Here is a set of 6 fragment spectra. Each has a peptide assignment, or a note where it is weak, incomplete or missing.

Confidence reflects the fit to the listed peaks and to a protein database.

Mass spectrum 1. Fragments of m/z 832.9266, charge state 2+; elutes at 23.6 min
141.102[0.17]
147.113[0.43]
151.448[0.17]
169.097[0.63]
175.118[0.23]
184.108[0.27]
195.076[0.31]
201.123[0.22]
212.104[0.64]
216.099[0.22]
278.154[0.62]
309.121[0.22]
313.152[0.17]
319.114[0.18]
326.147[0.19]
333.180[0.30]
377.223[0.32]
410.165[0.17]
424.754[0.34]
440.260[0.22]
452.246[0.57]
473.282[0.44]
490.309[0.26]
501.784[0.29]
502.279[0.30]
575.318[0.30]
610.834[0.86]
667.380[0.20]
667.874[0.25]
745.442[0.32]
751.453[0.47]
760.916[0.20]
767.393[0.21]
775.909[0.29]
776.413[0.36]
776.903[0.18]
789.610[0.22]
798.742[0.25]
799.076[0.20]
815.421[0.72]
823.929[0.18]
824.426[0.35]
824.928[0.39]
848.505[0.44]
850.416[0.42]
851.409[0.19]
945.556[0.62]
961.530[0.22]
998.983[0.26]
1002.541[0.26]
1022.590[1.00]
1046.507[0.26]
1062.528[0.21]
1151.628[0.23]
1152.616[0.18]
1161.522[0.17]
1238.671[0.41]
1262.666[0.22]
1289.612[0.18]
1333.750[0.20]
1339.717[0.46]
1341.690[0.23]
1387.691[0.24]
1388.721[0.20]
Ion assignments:
147.113 y1+ +K
278.154 y2+ +M
377.223 y3+ +V
490.309 y4+ +L
1022.590 y8+
1151.628 y9+ +E
1238.671 y10+ +S
1339.717 y11+ +T
775.909 y13++ +PN
212.104 b2+ +NP
326.147 b3+ +N
1387.691 b12+
473.282 y4-NH3+
610.834 y10-H2O++
767.393 y13-NH3++
195.076 b2-NH3+
309.121 b3-NH3+
410.165 b4-NH3+
184.108 a2+
823.929 precursor-H2O++
824.426 precursor-NH3++
313.152 int. PNT
745.442 int. PQH[+57.0215]LLV
776.413 y13++ iso1
824.928 precursor-NH3++ iso1
Rank 1: NPNTSEPQH[+57.0215]LLVMK
Estimated probability: 0.70

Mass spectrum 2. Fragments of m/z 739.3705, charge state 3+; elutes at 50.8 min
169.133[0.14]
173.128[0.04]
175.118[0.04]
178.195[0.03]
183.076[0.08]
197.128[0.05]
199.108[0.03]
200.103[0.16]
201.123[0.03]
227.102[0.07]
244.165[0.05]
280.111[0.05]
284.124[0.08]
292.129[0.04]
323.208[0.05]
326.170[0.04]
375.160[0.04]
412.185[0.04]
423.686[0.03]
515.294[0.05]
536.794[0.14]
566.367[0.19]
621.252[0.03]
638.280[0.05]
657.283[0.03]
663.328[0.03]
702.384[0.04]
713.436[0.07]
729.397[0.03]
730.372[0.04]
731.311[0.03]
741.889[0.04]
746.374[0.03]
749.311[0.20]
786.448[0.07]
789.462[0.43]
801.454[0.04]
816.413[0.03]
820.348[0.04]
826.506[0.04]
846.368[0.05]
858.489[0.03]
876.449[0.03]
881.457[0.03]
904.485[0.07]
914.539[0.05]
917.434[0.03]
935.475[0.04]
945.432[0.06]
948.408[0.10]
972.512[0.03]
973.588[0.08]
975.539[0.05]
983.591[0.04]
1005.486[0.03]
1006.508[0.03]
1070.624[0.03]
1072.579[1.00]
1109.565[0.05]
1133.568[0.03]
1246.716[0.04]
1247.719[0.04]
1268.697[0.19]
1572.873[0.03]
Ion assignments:
175.118 y1+ +R
789.462 y7+
904.485 y8+ +D
975.539 y9+ +A
1072.579 y10+ +P
536.794 y10++
1268.697 y12+ +PV
200.103 b2+ +AQ
412.185 b4+ +PS[+27.9949]
657.283 b7+ +SAS
820.348 b8+ +Y
948.408 b9+ +Q
183.076 b2-NH3+
169.133 int. PV-CO
197.128 int. PV
284.124 int. PAD
292.129 int. YQ
621.252 int. PS[+27.9949]SASY
Rank 1: AQPS[+27.9949]SASYQPVPADPFAIVSR
Estimated probability: 0.70
Next best: AQPSSAS[+27.9949]YQPVPADPFAIVSR (prob. 0.10); AQPSS[+27.9949]ASYQPVPADPFAIVSR (prob. 0.10)
Too few site-determining ions to place the modification firmly.

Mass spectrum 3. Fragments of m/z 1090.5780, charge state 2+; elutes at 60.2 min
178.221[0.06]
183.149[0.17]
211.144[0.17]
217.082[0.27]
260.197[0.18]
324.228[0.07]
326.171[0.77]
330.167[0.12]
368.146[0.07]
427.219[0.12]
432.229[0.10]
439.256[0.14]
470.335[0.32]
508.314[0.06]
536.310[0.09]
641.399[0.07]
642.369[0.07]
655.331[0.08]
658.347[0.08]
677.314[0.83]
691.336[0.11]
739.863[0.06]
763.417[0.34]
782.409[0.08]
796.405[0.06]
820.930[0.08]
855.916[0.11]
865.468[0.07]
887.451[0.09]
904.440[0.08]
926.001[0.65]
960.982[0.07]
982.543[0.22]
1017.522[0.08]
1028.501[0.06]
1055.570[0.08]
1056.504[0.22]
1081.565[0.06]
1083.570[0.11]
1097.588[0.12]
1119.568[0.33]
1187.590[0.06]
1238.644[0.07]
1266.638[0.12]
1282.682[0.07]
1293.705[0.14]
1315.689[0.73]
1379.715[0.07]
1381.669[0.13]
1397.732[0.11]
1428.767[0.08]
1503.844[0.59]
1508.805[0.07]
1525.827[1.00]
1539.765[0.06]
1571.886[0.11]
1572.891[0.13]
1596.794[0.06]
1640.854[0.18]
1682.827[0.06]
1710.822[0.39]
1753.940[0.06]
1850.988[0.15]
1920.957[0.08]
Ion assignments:
260.197 y2+ +LK
470.335 y4+ +PL
641.399 y6+ +GN
1119.568 y10+
1315.689 y12+ +PV
658.347 y12++
1428.767 y13+ +L
1525.827 y14+ +P
763.417 y14++
1640.854 y15+ +D
820.930 y15++
1753.940 y16+ +L
1850.988 y17+ +P
926.001 y17++
982.543 y18++ +L
217.082 b2+ +SE
330.167 b3+ +L
427.219 b4+ +P
655.331 b6+ +LD
865.468 b8+ +PL
1539.765 b14+
1596.794 b15+ +G
1710.822 b16+ +N
1920.957 b18+ +PL
904.440 y8-NH3+
1508.805 y14-NH3+
1682.827 a16+
1081.565 precursor-H2O++
183.149 int. LP-CO
211.144 int. LP
324.228 int. LPL
326.171 int. PLD
439.256 int. LPLD
536.310 int. PLDPL
Rank 1: SELPLDPLPVPTEEGNPLLK and a sodium ion in place of a proton (+21.982 Da), position not fixed by the fragments
Estimated probability: 0.90

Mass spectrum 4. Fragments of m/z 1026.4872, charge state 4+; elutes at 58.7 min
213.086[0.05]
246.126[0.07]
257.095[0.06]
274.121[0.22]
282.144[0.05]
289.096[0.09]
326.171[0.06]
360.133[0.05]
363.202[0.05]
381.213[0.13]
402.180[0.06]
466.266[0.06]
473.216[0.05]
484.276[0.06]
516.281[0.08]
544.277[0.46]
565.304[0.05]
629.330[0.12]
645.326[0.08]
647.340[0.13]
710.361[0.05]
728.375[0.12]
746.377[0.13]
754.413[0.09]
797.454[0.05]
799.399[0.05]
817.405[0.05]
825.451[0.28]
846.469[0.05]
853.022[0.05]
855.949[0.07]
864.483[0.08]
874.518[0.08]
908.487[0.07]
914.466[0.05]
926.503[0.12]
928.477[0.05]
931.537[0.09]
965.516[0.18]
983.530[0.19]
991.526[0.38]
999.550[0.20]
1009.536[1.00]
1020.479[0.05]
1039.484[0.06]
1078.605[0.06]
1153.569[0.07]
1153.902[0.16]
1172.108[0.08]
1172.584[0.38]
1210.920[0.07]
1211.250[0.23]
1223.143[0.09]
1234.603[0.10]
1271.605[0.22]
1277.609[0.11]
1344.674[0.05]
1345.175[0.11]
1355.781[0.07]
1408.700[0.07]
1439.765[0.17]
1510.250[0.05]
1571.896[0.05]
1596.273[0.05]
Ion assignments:
565.304 y4+
874.518 y7+ +PVL
931.537 y8+ +G
466.266 y8++
1078.605 y9+ +F
1439.765 y12+ +PTY
855.949 y14++ +RD
1172.108 y20++
1344.674 y23++ +DET
1408.700 y24++ +K
1172.584 y30+++
1210.920 y31+++ +D
1234.603 y32+++ +A
274.121 b2+ +LC[+57.0215]
402.180 b3+ +Q
473.216 b4+ +A
246.126 a2+
326.171 int. PDL
360.133 int. C[+57.0215]QA
1211.250 y31+++ iso1
1345.175 y23++ iso1
Rank 1: LC[+57.0215]QADPDLD[+57.0215]SDKDETGAYLIDRDPTYFGPVLNYLR
Estimated probability: 0.10
Next best: LC[+57.0215]QADPD[+57.0215]LDSDKDETGAYLIDRDPTYFGPVLNYLR (prob. 0.10); LC[+57.0215]QADPDLDSD[+57.0215]KDETGAYLIDRDPTYFGPVLNYLR (prob. 0.10); LC[+57.0215]QAD[+57.0215]PDLDSDKDETGAYLIDRDPTYFGPVLNYLR (prob. 0.10)
Too few site-determining ions to place the modification firmly.

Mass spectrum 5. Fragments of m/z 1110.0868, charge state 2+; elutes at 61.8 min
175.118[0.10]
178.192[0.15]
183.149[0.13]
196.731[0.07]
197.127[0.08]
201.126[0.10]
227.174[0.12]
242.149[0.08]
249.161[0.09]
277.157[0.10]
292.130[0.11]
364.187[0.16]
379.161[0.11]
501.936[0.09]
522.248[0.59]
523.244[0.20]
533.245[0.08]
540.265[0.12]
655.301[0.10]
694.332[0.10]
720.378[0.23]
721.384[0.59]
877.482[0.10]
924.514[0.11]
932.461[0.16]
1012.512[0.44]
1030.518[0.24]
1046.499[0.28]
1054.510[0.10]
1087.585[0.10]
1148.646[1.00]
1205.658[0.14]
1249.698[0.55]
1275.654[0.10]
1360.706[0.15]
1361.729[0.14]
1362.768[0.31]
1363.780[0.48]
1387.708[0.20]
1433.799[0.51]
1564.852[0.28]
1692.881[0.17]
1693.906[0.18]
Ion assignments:
175.118 y1+ +R
540.265 y3+ +W[+15.9949]Y
1148.646 y9+
1249.698 y10+ +T
1362.768 y11+ +L
1433.799 y12+ +A
1564.852 y13+ +M
1692.881 y14+ +Q
277.157 b2+ +IY
364.187 b3+ +S
655.301 b5+ +YQ
522.248 y3-H2O+
1054.510 b9-NH3+
249.161 a2+
379.161 int. SYQ
1363.780 y11+ iso1
Rank 1: IYSYQMALTPVVVTLW[+15.9949]YR
Estimated probability: 0.70

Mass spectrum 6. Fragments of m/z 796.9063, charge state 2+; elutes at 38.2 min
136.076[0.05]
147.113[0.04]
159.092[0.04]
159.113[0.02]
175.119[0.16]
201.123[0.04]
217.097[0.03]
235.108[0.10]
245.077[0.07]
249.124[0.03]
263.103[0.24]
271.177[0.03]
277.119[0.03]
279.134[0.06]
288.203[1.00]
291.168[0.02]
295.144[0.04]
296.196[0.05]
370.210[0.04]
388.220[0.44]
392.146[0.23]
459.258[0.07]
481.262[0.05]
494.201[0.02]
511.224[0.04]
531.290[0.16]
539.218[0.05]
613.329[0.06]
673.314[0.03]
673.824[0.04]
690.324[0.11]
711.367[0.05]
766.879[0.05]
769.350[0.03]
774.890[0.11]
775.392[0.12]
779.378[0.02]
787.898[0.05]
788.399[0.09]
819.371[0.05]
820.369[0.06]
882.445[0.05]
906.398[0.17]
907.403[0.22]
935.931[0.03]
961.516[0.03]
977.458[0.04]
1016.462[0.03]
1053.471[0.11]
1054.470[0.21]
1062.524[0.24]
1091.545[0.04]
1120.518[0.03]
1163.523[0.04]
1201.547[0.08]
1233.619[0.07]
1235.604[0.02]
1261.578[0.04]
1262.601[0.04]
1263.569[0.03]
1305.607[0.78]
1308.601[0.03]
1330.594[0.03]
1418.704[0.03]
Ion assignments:
175.119 y1+ +R
288.203 y2+ +L
531.290 y4+ +QD
882.445 y7+ +HVD
201.123 b2+ +VT
711.367 b6+
1062.524 b9+ +HVD
1305.607 b11+ +QD
1418.704 b12+ +L
271.177 y2-NH3+
1163.523 y9-NH3+
296.196 b3-H2O+
787.898 precursor-H2O++
788.399 precursor-NH3++
Rank 1: VTLVFEHVDQDLR with a sodium ion in place of a proton (+21.982 Da) (unlocalised)
Estimated probability: 0.35

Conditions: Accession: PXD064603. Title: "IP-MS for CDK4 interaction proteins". The sample originates from Homo sapiens. Sample details: strain: HEK-293T; material: cells; genotype: Flag-CDK4 overexpression; treatment: anti-Flag immunoprecipitation; time: 48 h after transfection; extract: Flag M2-agarose pull-down, SDS-PAGE. Protease used: trypsin. Spectra were acquired by HCD fragmentation; the instrument was Orbitrap Fusion Lumos.